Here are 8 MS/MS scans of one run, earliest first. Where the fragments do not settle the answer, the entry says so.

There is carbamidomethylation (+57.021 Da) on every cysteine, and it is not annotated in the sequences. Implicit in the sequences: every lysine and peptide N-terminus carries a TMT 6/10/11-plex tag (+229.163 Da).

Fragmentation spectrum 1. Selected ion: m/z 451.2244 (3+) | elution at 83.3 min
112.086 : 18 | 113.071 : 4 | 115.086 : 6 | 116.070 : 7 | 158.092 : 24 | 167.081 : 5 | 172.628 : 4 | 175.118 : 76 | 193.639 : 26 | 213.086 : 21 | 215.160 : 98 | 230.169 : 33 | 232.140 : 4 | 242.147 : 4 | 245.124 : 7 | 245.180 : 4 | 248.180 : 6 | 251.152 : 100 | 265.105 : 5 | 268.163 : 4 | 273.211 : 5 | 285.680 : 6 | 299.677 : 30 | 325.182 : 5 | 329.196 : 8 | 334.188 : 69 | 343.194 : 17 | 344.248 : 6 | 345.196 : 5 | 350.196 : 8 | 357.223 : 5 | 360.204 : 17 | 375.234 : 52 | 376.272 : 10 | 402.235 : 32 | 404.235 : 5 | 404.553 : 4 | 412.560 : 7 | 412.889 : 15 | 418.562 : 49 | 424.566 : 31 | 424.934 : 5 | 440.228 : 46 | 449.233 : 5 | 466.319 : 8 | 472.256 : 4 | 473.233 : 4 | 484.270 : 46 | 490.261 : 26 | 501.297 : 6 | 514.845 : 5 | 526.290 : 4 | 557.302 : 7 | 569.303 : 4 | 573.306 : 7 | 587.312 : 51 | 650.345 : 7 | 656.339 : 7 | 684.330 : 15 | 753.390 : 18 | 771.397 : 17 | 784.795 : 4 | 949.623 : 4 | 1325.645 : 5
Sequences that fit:
1) RDPS(+79.97)PDLSR | 99%
PTMs: phosphorylation on S4; Protein match: Uncharacterized protein (CHLRE_13g562100v5, A0A2K3CZ02)
Interpreted peaks: y1 (175.12), y3 (375.23), y4 (490.26), y5 (587.31), b1(2+) (193.64), b2 (501.30), b2(2+) (251.15), b3(2+) (299.68), y1-NH3 (158.09), y2-NH3 (245.12), y3-H2O (357.22), y4-NH3 (473.23), y5-H2O (569.30), y6-H3PO4 (656.34), y7-H3PO4 (753.39), b2-NH3 (484.27), b2-H2O(2+) (242.15), b4-H3PO4(2+) (334.19), b6-H3PO4(2+) (440.23), prec-H3PO4(3+) (418.56), internal DP (213.09), imm(R-NH3) (112.09), intact tag (230.17)

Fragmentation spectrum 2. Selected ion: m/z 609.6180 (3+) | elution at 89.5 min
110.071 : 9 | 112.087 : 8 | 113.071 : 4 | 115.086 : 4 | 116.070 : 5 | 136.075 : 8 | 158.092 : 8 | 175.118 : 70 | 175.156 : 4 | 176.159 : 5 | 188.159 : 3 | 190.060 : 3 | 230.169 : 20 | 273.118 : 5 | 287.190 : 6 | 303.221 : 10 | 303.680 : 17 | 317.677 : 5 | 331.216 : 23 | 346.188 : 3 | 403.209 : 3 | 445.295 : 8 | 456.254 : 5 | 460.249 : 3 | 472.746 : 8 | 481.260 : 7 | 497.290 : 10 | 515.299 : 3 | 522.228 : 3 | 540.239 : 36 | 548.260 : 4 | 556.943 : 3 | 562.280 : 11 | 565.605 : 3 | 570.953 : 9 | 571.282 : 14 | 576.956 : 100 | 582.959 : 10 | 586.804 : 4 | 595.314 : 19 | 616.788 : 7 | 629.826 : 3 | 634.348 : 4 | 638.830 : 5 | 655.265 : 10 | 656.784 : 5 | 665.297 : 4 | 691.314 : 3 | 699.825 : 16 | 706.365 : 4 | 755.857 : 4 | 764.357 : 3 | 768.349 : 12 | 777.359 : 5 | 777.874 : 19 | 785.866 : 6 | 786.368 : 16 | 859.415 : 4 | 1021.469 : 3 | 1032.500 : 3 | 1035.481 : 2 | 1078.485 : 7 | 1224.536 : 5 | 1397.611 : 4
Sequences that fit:
1) TPS(+79.97)HGNRLDSYDR | 99%
PTMs: phosphorylation on S3; Protein match: RNA helicase (CHLRE_03g158750v5, A0A2K3DW82)
Interpreted peaks: y1 (175.12), y4 (540.24), y5 (655.27), y6 (768.35), y9(2+) (548.26), y10(2+) (616.79), b1 (331.22), y1-NH3 (158.09), y2-NH3 (273.12), y4-H2O (522.23), y8-NH3 (1021.47), y9-NH3 (1078.49), y12-H3PO4(2+) (699.83), b3-H3PO4 (497.29), b4-H3PO4 (634.35), b4-H3PO4(2+) (317.68), b5-H3PO4(2+) (346.19), b6-H3PO4(2+) (403.21), b7-H3PO4(2+) (481.26), b9-H3PO4(2+) (595.31), b10-H3PO4(2+) (638.83), b12-H3PO4(2+) (777.87), a1 (303.22), prec-H3PO4(3+) (576.96), imm(H) (110.07), imm(R-NH3) (112.09), imm(Y) (136.08), intact tag (230.17)

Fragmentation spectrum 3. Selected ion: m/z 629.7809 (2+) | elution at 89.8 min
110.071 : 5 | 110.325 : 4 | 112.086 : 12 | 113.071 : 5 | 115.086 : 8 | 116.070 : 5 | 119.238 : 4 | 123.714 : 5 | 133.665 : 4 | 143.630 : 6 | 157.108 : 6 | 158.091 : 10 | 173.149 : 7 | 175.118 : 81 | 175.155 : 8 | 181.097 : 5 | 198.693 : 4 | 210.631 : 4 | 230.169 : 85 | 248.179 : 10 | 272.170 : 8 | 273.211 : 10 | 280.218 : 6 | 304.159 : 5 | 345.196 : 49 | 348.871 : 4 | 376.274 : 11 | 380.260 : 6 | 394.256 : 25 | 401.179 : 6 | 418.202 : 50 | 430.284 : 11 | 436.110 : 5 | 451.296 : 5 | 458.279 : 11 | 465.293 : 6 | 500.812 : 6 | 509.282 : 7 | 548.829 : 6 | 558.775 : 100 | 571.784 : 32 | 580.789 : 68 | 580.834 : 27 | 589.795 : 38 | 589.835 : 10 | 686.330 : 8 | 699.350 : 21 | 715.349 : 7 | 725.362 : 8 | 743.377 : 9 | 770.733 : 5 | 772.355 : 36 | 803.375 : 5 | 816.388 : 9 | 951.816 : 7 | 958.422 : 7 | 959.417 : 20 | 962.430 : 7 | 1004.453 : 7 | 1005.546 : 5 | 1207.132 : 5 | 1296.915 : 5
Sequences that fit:
1) DLTS(+79.97)DNER | 50%
2) DLT(+79.97)SDNER | 45%
The site of the modification is ambiguous.
Protein match: Uncharacterized protein (CHLRE_06g272350v5, A0A2K3DNE6)
Interpreted peaks (first sequence): y1 (175.12), y2 (304.16), y3 (418.20), b1 (345.20), b2 (458.28), y1-H2O (157.11), y1-NH3 (158.09), y3-NH3 (401.18), y7-H3PO4 (816.39), b5-H3PO4 (743.38), a2 (430.28), prec-H3PO4(2+) (580.79), imm(R-NH3) (112.09), intact tag (230.17)

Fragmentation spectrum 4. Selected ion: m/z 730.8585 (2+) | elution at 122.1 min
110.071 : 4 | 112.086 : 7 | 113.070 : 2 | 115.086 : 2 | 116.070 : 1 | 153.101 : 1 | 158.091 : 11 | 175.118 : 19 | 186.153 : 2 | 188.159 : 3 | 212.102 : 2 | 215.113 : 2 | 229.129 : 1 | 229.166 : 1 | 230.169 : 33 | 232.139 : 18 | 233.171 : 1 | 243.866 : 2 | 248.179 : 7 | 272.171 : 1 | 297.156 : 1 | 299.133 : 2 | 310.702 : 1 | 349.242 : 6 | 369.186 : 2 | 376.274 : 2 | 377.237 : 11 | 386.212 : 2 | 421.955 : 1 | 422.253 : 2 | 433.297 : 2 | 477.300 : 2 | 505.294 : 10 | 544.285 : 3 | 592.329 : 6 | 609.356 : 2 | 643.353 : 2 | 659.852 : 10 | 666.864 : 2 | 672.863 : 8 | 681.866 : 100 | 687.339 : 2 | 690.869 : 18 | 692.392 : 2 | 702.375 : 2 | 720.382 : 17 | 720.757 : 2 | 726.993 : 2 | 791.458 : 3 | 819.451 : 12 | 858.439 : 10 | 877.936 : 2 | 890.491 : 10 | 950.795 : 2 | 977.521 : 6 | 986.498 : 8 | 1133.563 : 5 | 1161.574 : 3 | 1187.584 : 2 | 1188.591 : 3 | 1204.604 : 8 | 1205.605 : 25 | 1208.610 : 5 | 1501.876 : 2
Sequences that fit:
1) FQSQVASAT(+79.97)GR | 95%
2) FQSQVAS(+79.97)ATGR | 5%
The site of the modification is ambiguous.
PTMs: phosphorylation on T9; Protein match: Uncharacterized protein (CHLRE_13g573500v5, A8HSW0)
Interpreted peaks (first sequence): y1 (175.12), y2 (232.14), b1 (377.24), b2 (505.29), b3 (592.33), b4 (720.38), b5 (819.45), b6 (890.49), b7 (977.52), y1-NH3 (158.09), y2-NH3 (215.11), y4-H3PO4 (386.21), y6-H3PO4 (544.29), y7-H3PO4 (643.35), y9-H3PO4 (858.44), y10-H3PO4 (986.50), b4-H2O (702.38), a1 (349.24), a2 (477.30), a4 (692.39), a5 (791.46), prec-H3PO4(2+) (681.87), imm(R-NH3) (112.09), intact tag (230.17)

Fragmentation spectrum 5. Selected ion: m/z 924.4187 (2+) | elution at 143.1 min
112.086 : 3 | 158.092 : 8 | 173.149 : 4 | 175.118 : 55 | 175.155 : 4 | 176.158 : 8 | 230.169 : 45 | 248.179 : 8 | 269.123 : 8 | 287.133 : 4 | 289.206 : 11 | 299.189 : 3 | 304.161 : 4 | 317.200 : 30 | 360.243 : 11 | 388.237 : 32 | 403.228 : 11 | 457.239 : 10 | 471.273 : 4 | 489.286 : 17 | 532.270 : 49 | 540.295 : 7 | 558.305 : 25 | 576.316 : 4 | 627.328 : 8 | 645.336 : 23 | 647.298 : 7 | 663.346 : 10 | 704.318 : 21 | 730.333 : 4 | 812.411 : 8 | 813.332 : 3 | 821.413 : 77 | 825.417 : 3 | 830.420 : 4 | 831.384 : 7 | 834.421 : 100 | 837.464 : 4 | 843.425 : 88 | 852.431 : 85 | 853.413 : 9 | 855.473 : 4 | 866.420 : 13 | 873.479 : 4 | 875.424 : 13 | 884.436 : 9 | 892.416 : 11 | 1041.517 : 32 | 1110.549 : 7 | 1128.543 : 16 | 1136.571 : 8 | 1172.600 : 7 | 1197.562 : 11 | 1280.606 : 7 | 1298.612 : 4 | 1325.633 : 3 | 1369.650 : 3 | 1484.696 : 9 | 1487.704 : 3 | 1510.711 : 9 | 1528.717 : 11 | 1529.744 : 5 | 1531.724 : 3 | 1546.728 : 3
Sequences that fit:
1) SATSSPLT(+79.97)M(+15.99)DEVER | 65%
2) SATSS(+79.97)PLTM(+15.99)DEVER | 35%
The site of the modification is ambiguous.
Protein match: Voltage dependent calcium channel like 1 (CAV2, B9A0U9)
Interpreted peaks (first sequence): y1 (175.12), y2 (304.16), y3 (403.23), y4 (532.27), y5 (647.30), b1 (317.20), b2 (388.24), b3 (489.29), b4 (576.32), b5 (663.35), b7 (873.48), y1-NH3 (158.09), y2-NH3 (287.13), y6-CH4SO (730.33), b3-H2O (471.27), b4-H2O (558.31), b5-H2O (645.34), b7-H2O (855.47), a1 (289.21), a2 (360.24), prec-H3PO4(2+) (875.42), prec-CH4SO(2+) (892.42), imm(R-NH3) (112.09), intact tag (230.17)

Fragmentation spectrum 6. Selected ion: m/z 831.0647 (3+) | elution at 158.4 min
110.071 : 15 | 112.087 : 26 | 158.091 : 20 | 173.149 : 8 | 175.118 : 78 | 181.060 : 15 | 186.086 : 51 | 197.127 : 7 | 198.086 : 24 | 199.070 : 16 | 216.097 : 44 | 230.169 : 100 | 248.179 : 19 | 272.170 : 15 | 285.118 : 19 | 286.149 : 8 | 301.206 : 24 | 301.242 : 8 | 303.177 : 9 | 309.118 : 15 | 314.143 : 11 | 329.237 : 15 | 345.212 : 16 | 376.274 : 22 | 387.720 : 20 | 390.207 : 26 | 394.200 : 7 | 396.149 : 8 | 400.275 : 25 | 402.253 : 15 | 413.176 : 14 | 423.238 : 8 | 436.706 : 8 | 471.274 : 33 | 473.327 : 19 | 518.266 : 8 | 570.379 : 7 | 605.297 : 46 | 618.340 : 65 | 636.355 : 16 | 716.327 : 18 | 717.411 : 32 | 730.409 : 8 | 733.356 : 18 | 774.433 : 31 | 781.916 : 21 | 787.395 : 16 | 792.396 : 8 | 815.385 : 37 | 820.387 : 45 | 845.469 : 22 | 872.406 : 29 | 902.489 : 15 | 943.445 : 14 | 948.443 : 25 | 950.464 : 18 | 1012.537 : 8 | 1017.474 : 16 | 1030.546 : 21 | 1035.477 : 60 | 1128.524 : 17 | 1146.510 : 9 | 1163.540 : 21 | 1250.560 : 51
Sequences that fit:
1) ATS(+79.97)FVGAGQLSQSQSQSQSQR | 95%
PTMs: phosphorylation on S3; Protein match: Uncharacterized protein (CHLRE_06g308650v5, A0A2K3DRI4)
Interpreted peaks: y1 (175.12), y2 (303.18), y3 (390.21), y4 (518.27), y5 (605.30), y6 (733.36), y7 (820.39), y8 (948.44), y9 (1035.48), y10 (1163.54), y11 (1250.56), b1 (301.21), b2 (402.25), b5 (815.39), b6 (872.41), b7 (943.45), b9 (1128.52), y1-NH3 (158.09), y2-NH3 (286.15), y9-H2O (1017.47), y10-NH3 (1146.51), b3-H3PO4 (471.27), b4-H3PO4 (618.34), b5-H3PO4 (717.41), b6-H3PO4 (774.43), b7-H3PO4 (845.47), b8-H3PO4 (902.49), b9-H3PO4 (1030.55), a5 (787.40), internal GQ (186.09), internal SQ-H2O (198.09), internal SQ (216.10), internal GAGQ (314.14), imm(R-NH3) (112.09), intact tag (230.17)

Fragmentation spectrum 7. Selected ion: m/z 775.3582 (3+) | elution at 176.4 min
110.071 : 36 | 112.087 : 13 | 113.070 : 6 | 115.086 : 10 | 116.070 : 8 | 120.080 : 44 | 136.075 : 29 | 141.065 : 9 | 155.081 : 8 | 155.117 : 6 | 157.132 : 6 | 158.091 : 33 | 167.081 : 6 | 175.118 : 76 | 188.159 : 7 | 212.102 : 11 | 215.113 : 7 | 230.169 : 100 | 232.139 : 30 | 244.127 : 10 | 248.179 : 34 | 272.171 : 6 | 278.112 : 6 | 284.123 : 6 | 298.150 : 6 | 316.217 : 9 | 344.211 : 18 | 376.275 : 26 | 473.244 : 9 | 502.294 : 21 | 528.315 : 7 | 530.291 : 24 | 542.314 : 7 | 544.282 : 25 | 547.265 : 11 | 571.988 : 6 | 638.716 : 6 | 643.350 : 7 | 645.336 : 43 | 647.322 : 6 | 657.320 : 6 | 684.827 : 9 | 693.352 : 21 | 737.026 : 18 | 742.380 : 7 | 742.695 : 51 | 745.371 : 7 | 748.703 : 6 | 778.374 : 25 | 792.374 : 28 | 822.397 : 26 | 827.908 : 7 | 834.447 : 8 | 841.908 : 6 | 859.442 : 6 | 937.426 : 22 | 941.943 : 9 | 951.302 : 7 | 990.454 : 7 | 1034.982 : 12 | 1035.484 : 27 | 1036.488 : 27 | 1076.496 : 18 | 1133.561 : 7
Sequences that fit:
1) NWYEDRFQSQVAS(+79.97)ATGR | 85%
2) NWYEDRFQSQVASAT(+79.97)GR | 10%
The site of the modification is ambiguous.
PTMs: phosphorylation on S13; Protein match: Uncharacterized protein (CHLRE_13g573500v5, A8HSW0)
Interpreted peaks (first sequence): y1 (175.12), y2 (232.14), b1 (344.21), b2 (530.29), b3 (693.35), b4 (822.40), b5 (937.43), b6(2+) (547.27), b8(2+) (684.83), b10(2+) (792.37), b11(2+) (841.91), y1-NH3 (158.09), y2-NH3 (215.11), y5-H3PO4 (473.24), y6-H3PO4 (544.28), y7-H3PO4 (643.35), y11-H3PO4 (1133.56), y12-H3PO4(2+) (645.34), y16-H3PO4(2+) (941.94), b6-NH3 (1076.50), a1 (316.22), a2 (502.29), prec-H3PO4(3+) (742.70), imm(R-NH3) (112.09), imm(F) (120.08), imm(Y) (136.08), intact tag (230.17)

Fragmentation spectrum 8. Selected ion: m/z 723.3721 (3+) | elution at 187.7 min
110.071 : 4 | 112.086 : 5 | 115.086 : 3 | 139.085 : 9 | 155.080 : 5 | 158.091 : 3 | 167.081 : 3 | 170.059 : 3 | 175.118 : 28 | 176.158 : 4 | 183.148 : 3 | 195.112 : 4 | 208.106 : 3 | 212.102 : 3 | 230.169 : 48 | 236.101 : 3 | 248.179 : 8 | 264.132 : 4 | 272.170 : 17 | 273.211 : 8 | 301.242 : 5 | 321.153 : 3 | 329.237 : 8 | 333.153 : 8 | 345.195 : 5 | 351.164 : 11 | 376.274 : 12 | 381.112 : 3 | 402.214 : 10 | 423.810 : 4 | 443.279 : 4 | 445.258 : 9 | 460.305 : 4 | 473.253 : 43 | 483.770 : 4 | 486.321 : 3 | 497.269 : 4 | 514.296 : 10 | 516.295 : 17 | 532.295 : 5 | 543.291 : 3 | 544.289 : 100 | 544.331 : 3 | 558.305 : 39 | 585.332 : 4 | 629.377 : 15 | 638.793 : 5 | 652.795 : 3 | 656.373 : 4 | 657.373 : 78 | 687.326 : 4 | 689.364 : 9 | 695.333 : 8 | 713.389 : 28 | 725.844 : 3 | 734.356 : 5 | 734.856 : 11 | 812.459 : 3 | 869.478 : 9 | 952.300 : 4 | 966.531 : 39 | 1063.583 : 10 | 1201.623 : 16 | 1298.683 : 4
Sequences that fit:
1) DGAALPPSS(+79.97)PPGVGAAPLER | 80%
2) DGAALPPS(+79.97)SPPGVGAAPLER | 15%
The site of the modification is ambiguous.
Protein match: EF-hand domain-containing protein (CHLRE_14g618000v5, A0A2K3CXQ9)
Interpreted peaks (first sequence): y1 (175.12), y4 (514.30), y5 (585.33), y6 (656.37), y7 (713.39), y8 (812.46), y9 (869.48), y10 (966.53), y10(2+) (483.77), y11 (1063.58), y11(2+) (532.30), b1 (345.20), b2 (402.21), b3 (473.25), b4 (544.29), b5 (657.37), y1-NH3 (158.09), y4-NH3 (497.27), a3 (445.26), a4 (516.30), a5 (629.38), internal PG (155.08), internal PP (195.11), imm(R-NH3) (112.09), intact tag (230.17)

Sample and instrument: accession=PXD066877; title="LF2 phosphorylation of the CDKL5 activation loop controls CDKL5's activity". Sample: Chlamydomonas reinhardtii. Sample details: method: TMT 6-plex, Q Exactive Plus. Digestion was done with trypsin. The spectra were recorded with HCD fragmentation.